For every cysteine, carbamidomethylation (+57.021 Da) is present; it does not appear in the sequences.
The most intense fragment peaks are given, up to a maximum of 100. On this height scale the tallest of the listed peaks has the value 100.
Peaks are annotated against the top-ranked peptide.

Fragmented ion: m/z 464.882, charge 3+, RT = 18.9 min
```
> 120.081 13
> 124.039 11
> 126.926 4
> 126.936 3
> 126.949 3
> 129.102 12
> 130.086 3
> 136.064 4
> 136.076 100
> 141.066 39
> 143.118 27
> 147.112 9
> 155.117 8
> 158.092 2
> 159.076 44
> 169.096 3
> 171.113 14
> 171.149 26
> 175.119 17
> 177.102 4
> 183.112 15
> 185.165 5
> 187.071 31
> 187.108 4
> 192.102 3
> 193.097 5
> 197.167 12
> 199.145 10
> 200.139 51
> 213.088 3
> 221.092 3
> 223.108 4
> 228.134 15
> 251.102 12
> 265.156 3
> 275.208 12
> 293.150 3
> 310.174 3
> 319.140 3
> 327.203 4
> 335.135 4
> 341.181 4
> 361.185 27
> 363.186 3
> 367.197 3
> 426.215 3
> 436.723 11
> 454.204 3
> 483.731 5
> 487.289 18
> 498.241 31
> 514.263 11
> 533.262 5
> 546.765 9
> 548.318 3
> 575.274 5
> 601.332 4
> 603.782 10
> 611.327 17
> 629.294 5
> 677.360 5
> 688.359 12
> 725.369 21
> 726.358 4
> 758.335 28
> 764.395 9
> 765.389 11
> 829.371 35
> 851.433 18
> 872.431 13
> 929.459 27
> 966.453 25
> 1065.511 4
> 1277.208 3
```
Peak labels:
imm F 120.08
imm Y 136.08
y1-NH3 158.09
a2 159.08
y1 175.12
b2 187.07
int(GY-CO) 193.10
int(GY) 221.09
int(GFN) 319.14
int(GGYG) 335.14
y3 361.19
y6++ 363.19
y7++ 436.72
y4 498.24
y9++ 546.77
y10++ 575.27
y11++ 603.78
y5 611.33
y6 725.37
y7 872.43
y8 929.46
Best match: GEGGYGFNLHGER
Confidence: 99%
Close rivals: none in contention
Mods: none
Explained intensity: 42%
Bond coverage: 10 of 12
Measured neutral mass: 1391.624 Da
Stretches of unproven order: G1-E2, G11-E12
Probable co-eluting peptide: NLVVDYSNPDKK/3 at m/z 464.58, with y1 147.11, b2 228.13, y2 275.21, b3 327.20, y4 487.29, y5 601.33, y6 688.36, y8 966.45

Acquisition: Proteolysis was carried out with trypsin. Frag. method: HCD.